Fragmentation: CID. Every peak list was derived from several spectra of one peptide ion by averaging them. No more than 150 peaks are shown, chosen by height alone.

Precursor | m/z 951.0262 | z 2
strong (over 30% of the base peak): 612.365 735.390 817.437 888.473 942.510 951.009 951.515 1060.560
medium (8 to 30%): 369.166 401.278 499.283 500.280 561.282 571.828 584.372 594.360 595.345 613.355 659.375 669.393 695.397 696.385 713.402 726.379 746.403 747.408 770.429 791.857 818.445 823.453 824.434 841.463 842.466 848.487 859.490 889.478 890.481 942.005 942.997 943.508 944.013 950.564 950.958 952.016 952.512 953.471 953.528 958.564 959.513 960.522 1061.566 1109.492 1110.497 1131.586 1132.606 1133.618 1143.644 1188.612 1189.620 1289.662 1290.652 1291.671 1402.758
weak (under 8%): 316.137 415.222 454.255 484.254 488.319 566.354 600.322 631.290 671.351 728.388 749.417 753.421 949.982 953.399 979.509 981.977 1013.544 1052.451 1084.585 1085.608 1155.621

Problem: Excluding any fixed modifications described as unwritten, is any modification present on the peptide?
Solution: No, none.

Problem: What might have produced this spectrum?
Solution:
1. GTLNLLTGATAAASGGGSIIR 99%

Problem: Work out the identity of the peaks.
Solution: 401.278 (y3); 488.319 (y4); 659.375 (y7); 746.403 (y8); 817.437 (y9); 888.473 (y10); 959.513 (y11); 1060.560 (y12); 1131.586 (y13); 1188.612 (y14); 1289.662 (y15); 1402.758 (y16); 499.283 (b5); 612.365 (b6); 713.402 (b7); 770.429 (b8); 841.463 (b9); 942.510 (b10); 1013.544 (b11); 1084.585 (b12); 1155.621 (b13); 728.388 (y8-H2O); 749.417 (y17-H2O(2+)); 369.166 (b4-NH3); 594.360 (b6-H2O); 595.345 (b6-NH3); 695.397 (b7-H2O); 696.385 (b7-NH3); 823.453 (b9-H2O); 824.434 (b9-NH3); 584.372 (a6); 942.005 (precursor-H2O(2+)); 951.009 (precursor(2+)); 500.280 (b5 M+1); 747.408 (y8 M+1); 818.445 (y9 M+1); 842.466 (b9 M+1); 889.478 (y10 M+1); 890.481 (y10 M+2); 943.508 (b10 M+1); 951.515 (precursor(2+) M+1); 952.016 (precursor(2+) M+2); 952.512 (precursor(2+) M+3); 960.522 (y11 M+1); 1061.566 (y12 M+1); 1132.606 (y13 M+1); 1133.618 (y13 M+2); 1189.620 (y14 M+1); 1290.652 (y15 M+1); 1291.671 (y15 M+2)

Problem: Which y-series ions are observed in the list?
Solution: y3, y4, y7, y8, y9, y10, y11, y12, y13, y14, y15 and y16.

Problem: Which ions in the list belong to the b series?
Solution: b5, b6, b7, b8, b9, b10, b11, b12 and b13.